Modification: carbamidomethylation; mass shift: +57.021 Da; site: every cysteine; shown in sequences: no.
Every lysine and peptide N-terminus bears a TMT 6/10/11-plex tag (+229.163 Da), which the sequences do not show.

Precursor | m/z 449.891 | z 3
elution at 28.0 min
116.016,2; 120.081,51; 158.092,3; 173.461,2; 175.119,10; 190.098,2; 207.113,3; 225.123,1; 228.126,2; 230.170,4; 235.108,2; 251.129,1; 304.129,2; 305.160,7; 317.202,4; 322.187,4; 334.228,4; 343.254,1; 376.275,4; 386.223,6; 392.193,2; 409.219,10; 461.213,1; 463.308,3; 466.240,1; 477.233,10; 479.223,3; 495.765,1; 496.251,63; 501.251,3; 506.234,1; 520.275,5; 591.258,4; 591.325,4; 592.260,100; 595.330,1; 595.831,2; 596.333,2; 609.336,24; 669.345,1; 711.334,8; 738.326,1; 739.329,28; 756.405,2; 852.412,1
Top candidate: SCDFLSSFR, 99%
PTMs: only the fixed ones
Formula: C56[13C]4H91N14[15N]O18S
Intensity explained: 86%
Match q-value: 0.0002
Species: Homo sapiens
Annotation:
* 592.260 = b3
* 496.251 = y4
* 120.081 = immonium F
* 739.329 = b4
* 609.336 = y5
* 175.119 = y1
* 477.233 = b2
* 409.219 = y3
* 711.334 = a4
* 305.160 = y2-NH3
* 317.202 = b1
* 230.170 = cleaved tag
* 322.187 = y2
* 591.325 = y5-H2O
* 158.092 = y1-NH3
* 479.223 = y4-NH3
* 207.113 = int. SF-CO
* 235.108 = int. SF
* 392.193 = y3-NH3
* 756.405 = y6
* 852.412 = b5

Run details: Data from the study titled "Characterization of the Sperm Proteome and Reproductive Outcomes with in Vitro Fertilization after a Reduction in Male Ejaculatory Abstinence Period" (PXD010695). Taxon: Homo sapiens. Experimental condition: material: sperm from semen; clinical group: normal. Peptides were generated by digestion with trypsin. Peptides were fragmented with HCD and the spectra were recorded on Orbitrap Fusion.